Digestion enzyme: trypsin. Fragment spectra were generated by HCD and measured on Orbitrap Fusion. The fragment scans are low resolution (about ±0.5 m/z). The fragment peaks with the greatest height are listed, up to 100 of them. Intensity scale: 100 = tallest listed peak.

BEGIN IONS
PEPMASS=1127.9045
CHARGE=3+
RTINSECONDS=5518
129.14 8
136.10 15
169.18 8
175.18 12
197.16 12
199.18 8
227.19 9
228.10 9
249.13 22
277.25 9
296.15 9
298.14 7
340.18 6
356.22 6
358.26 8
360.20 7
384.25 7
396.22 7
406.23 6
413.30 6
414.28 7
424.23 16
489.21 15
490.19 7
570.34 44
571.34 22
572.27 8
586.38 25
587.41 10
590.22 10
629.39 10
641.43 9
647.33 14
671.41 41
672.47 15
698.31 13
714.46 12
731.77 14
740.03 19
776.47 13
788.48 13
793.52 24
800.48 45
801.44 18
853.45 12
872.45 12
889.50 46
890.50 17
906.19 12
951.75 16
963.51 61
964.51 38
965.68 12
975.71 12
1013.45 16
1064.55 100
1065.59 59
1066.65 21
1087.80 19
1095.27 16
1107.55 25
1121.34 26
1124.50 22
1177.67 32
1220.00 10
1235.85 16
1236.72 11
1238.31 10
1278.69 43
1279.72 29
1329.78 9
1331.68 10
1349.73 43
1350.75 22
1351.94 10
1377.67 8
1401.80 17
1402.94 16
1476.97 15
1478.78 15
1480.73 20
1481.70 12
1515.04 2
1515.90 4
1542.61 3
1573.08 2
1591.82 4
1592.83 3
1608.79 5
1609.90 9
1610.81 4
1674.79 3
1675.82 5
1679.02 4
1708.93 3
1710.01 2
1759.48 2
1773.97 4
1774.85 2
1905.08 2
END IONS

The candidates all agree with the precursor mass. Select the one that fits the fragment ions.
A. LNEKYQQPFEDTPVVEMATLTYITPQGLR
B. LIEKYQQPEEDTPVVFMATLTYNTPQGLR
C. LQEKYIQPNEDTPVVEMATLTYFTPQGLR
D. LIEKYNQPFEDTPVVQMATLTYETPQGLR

The answer is D. The b and y ions that match come to 5 for A, 8 for B, 3 for C and 22 for D.

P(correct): 99%
Fragment ions:
175.18	y1
570.34	y5
671.41	y6
800.48	y7
963.51	y8
1064.55	y9
1177.67	y10
1278.69	y11
1349.73	y12
1480.73	y13
1608.79	y14
227.19	b2
356.22	b3
647.33	b5
889.50	b7
1377.67	b11
1478.78	b12
740.03	b12++
788.48	b13++
1674.79	b14
1773.97	b15
951.75	b16++
1331.68	y12-H2O
1591.82	y14-NH3
1238.31	y22-H2O++
629.39	b5-H2O
872.45	b7-NH3
199.18	a2
136.10	immonium Y
571.34	y5 isotope
672.47	y6 isotope
801.44	y7 isotope
890.50	b7 isotope
964.51	y8 isotope
1065.59	y9 isotope
1279.72	y11 isotope
1350.75	y12 isotope
1481.70	y13 isotope
1592.83	y14-NH3 isotope
1774.85	b15 isotope